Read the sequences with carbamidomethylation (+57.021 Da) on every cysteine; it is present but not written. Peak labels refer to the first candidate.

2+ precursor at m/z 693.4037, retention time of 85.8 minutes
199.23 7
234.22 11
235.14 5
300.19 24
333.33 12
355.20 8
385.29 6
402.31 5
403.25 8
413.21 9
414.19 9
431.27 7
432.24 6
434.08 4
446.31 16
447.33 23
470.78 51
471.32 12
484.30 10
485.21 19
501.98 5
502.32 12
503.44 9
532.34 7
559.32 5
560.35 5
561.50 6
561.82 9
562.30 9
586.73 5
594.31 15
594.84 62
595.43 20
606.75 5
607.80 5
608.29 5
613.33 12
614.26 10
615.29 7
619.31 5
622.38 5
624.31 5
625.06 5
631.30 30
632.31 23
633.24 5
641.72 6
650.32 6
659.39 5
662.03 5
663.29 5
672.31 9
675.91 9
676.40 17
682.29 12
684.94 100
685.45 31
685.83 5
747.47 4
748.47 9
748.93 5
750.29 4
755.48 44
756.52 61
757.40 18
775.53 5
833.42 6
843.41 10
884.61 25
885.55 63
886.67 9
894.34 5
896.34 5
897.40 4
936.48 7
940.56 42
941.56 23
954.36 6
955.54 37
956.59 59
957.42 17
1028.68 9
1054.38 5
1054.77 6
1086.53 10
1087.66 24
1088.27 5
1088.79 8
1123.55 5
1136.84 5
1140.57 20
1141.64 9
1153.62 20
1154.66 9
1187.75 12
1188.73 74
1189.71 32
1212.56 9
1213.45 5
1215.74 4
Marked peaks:
199.23  b2
234.22  y2
300.19  b3
333.33  y3
403.25  a4
413.21  b4-H2O
431.27  b4
446.31  y4
484.30  b5-H2O
502.32  b5
559.32  y5
594.31  y11++
613.33  b6-H2O
631.30  b6
755.48  y7
884.61  y8
940.56  b9
941.56  b9 13C
955.54  y9
1086.53  y10
1187.75  y11
Match: VVTMAEPVILVSK
Confidence: near certain
Mods: none; Formula: C63H112N14O18S; Calculated mass: 1384.8000 Da; Matched intensity: 25%; Cleavages seen: 9 of 12; Protein match: NAD-dependent epimerase/dehydratase domain-containing protein (AB1Y20_001196, A0AB34K807); Location: 1147-1159; Species: Prymnesium parvum; Residues whose order the peaks leave open: P7-V8, S12-K13

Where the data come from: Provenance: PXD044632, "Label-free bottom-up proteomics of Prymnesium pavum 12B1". Taxon: Prymnesium parvum. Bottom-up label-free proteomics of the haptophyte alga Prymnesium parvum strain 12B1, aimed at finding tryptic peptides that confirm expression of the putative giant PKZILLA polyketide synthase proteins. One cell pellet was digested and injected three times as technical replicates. Conditions of this sample: strain: 12B1; material: lyophilized cell pellet; extract: tryptic peptides (urea/SDS lysate). The digesting enzyme was trypsin. The instrument in this experiment was Orbitrap Fusion; ions were fragmented by CID. Fragment tolerance: 0.5 m/z.